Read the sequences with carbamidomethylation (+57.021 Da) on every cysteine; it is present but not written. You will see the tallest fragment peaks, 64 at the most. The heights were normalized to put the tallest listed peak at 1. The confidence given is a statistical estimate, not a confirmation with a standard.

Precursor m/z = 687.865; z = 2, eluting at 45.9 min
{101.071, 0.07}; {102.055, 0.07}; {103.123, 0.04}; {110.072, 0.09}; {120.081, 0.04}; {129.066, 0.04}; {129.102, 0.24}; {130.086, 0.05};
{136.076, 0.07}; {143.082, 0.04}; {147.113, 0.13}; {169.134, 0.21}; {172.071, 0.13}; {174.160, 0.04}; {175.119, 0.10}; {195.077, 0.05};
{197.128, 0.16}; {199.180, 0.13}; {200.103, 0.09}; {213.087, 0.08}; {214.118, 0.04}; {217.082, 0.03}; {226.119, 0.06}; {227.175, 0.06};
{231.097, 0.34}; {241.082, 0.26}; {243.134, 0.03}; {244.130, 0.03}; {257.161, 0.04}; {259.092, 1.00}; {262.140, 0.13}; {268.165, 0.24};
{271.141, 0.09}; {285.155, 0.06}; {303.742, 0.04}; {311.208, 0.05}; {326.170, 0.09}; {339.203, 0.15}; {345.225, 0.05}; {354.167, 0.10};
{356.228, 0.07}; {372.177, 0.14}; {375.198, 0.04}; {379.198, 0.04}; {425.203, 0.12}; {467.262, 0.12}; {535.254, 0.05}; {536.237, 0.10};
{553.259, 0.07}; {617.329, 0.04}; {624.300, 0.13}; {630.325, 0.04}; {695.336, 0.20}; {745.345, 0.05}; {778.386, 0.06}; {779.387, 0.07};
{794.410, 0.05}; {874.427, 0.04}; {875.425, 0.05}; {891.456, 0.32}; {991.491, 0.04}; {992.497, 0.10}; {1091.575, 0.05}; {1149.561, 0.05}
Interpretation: GNIVNVSSVCGLR
Confidence: 0.75
Measured neutral mass: 1373.715 Da
Explained peaks: {"175.119": "y1", "345.225": "y3", "778.386": "y7", "991.491": "y9", "172.071": "b2", "285.155": "b3", "257.161": "a3"}

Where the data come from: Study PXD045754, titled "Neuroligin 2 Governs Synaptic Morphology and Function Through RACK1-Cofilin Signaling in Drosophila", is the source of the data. In terms of species, the sample is from Drosophila melanogaster. Sample details: extract: affinity pull-down. Protein digestion was performed with trypsin. Acquired on Q Exactive with HCD.